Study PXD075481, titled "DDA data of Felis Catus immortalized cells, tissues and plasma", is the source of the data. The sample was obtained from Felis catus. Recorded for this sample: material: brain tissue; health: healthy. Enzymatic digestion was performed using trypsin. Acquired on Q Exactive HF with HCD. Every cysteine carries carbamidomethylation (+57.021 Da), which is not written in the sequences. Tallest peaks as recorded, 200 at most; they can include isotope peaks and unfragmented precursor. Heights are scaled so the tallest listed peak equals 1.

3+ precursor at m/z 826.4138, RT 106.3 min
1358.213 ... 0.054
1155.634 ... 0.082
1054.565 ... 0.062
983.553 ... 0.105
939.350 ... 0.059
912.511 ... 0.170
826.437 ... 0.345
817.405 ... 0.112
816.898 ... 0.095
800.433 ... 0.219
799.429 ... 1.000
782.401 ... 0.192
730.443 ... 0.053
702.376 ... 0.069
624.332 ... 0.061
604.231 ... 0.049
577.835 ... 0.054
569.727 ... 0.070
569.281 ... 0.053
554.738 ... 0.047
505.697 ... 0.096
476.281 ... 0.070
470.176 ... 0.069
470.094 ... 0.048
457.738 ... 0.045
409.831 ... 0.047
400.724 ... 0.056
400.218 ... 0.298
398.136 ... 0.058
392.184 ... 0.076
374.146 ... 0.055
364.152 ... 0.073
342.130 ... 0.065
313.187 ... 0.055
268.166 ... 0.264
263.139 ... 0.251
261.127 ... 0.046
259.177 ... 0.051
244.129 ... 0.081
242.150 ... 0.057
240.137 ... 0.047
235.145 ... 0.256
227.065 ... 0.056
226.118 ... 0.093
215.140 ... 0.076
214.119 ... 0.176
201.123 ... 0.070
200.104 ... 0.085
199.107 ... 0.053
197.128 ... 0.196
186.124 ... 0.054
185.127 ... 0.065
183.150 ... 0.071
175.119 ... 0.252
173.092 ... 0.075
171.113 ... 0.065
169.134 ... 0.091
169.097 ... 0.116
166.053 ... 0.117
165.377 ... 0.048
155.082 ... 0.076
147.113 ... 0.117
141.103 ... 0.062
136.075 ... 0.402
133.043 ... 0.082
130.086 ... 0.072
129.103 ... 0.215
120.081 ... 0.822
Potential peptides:
1. VNCSDSEFAQALTAAIPPESLTR	good
Modified residues: only the fixed ones; Precursor mass error: +11.8 ppm; Bonds covered: 10 of 22; Precursor neutral mass: 2476.220 Da
Fragment assignments:
175.12	y1 +R
476.28	y4 +SLT
702.38	y6 +PE
799.43	y7 +P
400.22	y7++
912.51	y8 +I
983.55	y9 +A
1155.63	y11 +TA
214.12	b2 +VN
374.15	b3 +C
939.35	b8
782.40	y7-NH3
186.12	a2
155.08	internal TA-H2O
173.09	internal TA
185.13	internal AL
197.13	internal LT-H2O
200.10	internal AQ
201.12	internal SL
215.14	internal LT
226.12	internal TAA-H2O
244.13	internal TAA
313.19	internal QAL
364.15	internal SEF
120.08	F immonium
133.04	C(cam) immonium
400.72	y7++ isotope
800.43	y7 isotope